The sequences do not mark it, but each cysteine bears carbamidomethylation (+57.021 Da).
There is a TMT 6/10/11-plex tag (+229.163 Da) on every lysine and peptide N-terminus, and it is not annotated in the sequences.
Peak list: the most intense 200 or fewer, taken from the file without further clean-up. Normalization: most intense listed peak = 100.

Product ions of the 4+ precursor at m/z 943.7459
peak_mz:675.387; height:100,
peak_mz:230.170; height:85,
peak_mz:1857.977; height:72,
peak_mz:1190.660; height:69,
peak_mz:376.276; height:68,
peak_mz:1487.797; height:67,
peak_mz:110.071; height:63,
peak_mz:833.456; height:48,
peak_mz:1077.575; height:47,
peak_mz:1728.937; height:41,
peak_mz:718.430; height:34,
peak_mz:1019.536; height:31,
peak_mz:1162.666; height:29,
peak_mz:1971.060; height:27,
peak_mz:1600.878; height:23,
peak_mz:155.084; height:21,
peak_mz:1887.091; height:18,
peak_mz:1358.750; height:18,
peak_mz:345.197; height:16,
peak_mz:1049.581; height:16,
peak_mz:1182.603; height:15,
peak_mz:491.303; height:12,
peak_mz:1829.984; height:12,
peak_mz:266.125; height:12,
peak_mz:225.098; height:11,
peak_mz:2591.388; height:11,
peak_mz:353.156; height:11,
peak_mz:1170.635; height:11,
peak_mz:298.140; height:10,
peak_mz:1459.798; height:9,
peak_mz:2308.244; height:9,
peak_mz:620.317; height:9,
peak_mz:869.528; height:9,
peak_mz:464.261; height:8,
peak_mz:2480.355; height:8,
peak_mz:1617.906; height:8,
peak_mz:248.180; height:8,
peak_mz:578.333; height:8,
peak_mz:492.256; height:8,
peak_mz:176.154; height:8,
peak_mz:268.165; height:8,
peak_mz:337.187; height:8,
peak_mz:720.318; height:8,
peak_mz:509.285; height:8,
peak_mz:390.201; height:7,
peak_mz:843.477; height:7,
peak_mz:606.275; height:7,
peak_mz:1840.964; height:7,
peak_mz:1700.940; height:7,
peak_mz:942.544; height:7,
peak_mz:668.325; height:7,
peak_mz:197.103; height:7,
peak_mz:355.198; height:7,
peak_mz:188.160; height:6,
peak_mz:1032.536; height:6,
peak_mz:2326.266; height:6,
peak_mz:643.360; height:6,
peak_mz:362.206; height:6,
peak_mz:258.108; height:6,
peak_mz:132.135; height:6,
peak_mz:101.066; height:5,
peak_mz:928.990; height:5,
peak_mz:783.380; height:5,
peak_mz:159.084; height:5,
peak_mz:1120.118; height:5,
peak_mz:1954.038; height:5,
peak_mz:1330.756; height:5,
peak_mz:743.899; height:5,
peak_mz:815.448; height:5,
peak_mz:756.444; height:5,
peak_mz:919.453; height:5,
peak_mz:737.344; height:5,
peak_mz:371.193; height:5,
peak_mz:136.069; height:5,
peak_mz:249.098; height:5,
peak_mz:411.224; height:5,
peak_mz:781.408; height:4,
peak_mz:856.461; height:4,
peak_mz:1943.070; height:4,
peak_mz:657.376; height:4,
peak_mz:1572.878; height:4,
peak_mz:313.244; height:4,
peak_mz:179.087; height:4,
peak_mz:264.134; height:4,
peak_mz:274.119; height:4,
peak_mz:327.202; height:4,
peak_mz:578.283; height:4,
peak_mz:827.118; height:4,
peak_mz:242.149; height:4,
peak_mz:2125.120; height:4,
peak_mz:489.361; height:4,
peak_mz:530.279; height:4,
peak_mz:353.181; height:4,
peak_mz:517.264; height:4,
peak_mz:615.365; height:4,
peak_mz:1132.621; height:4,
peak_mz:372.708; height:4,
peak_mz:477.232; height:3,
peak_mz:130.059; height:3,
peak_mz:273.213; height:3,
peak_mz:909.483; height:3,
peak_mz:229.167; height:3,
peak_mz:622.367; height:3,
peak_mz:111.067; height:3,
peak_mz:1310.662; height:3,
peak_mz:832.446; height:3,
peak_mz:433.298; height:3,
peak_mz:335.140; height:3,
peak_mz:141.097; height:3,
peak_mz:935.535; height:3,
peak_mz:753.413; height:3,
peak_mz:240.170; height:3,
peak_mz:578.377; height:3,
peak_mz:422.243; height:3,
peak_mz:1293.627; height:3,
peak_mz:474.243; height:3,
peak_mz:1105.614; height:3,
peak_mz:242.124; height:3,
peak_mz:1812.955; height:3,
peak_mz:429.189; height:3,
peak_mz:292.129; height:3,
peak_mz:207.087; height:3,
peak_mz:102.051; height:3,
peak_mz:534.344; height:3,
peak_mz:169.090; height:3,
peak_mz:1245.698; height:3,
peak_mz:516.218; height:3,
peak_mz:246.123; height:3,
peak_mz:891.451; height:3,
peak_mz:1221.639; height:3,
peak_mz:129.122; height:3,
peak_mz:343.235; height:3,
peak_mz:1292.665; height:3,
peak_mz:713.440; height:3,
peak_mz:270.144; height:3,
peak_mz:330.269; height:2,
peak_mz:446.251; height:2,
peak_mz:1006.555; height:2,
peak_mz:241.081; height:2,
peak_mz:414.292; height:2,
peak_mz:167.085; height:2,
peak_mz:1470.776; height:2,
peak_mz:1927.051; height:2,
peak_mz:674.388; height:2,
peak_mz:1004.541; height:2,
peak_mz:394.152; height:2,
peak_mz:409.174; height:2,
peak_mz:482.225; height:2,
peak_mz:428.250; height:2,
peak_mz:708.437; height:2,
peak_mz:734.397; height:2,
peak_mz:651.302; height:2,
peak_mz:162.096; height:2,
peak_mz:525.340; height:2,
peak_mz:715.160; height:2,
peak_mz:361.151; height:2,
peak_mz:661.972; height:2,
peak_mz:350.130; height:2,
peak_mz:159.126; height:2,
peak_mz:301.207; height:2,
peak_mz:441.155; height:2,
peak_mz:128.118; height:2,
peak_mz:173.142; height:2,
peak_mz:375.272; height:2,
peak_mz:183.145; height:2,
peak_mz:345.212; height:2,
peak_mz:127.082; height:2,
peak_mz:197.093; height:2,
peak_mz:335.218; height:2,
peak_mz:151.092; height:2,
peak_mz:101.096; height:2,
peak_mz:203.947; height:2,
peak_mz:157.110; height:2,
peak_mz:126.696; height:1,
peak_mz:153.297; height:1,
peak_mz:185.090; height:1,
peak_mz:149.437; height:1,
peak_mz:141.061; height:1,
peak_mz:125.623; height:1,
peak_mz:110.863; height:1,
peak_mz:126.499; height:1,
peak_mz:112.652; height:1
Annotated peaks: 376.276 y1, 491.303 y2, 578.333 y3, 675.387 y4, 833.456 y6, 1019.536 y7, 1182.603 y8, 1310.662 y9, 390.201 b1, 477.232 b2, 606.275 b3, 720.318 b4, 1077.575 b5, 1190.660 b6, 1358.750 b8, 1487.797 b9, 1600.878 b10, 1728.937 b11, 1857.977 b12, 1971.060 b13, 2125.120 b15, 657.376 y4-H2O, 815.448 y6-H2O, 1293.627 y9-NH3, 1470.776 b9-NH3, 856.461 b11-NH3^2, 1840.964 b12-NH3, 1954.038 b13-NH3, 2308.244 b17-NH3, 362.206 a1, 578.283 a3, 1049.581 a5, 1162.666 a6, 1330.756 a8, 1459.798 a9, 1572.878 a10, 1700.940 a11, 1829.984 a12, 1943.070 a13, 197.103 int SH-CO, 207.087 int SH-H2O, 225.098 int SH, 242.149 int LQ, 246.123 int WS-CO, 258.108 int QE, 264.134 int QY-CO, 266.125 int HQ, 268.165 int LPG, 274.119 int WS, 292.129 int QY, 298.140 int PAE, 353.156 int SHQ, 353.181 int ELQ-H2O, 355.198 int PGLS, 371.193 int ELQ, 411.224 int LPAE, 429.189 int HQY, 492.256 int PGLSH, 516.218 int SHQY, 620.317 int PGLSHQ, 668.325 int PAELQE, 110.071 immonium H, 230.170 tag ion
Possible peptides:
1) CSENKLPAELQELPGLSHQYWSAPSDK 99%
Error: -0.0 ppm; Species: Homo sapiens; Observed mass: 3770.954 Da; Stretches of unproven order: P7-A8, P14-G15, L16-H18, S22-A23

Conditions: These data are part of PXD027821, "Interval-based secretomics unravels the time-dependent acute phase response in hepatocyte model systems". Sample origin: Homo sapiens. Protein digestion was performed with trypsin. Mass spectrometer: Q Exactive.